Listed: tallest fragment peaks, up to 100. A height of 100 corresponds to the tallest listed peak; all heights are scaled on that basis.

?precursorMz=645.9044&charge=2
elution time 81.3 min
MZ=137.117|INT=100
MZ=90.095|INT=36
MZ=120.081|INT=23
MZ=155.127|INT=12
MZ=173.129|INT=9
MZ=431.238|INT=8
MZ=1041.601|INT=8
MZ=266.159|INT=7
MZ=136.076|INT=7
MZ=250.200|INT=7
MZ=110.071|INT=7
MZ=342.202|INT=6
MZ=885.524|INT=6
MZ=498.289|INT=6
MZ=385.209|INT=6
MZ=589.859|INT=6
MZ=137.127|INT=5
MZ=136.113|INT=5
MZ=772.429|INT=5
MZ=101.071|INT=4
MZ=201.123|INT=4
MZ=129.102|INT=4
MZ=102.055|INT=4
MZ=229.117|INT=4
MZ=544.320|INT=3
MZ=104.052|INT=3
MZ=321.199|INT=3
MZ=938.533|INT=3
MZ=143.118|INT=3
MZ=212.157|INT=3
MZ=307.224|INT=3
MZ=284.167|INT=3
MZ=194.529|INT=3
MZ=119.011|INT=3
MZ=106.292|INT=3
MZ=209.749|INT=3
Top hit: LK[Label:13C(6)15N(2)]GVIDLIFEK[Label:13C(6)15N(2)]
Confidence: confident
Other contenders: none
Modifications: a heavy SILAC label on K2 and a heavy SILAC label on K11; Theoretical neutral mass: 1289.7930 Da; Precursor mass error: +1.0 ppm; Source protein: Eukaryotic translation initiation factor 4 gamma 1 (EIF4G1, Q04637); Location: 794-804; Observed mass: 1289.794 Da
Peak identities: 155.127 y1, 284.167 y2, 431.238 y3, 544.320 y4, 772.429 y6, 885.524 y7, 1041.601 y9, 250.200 b2, 307.224 b3, 137.117 y1-H2O, 266.159 y2-H2O, 342.202 int. IDL, 385.209 int. GVID, 102.055 imm E, 120.081 imm F

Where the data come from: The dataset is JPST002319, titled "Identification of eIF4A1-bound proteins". The sample was obtained from Homo sapiens. Conditions of this sample: strain: HEK293; material: cells; extract: streptavidin pulldown; silac mix: light naive cells vs heavy SBP-tagged eIF4A1-expressing cells. Cleaved with trypsin. Spectrometer: Q Exactive.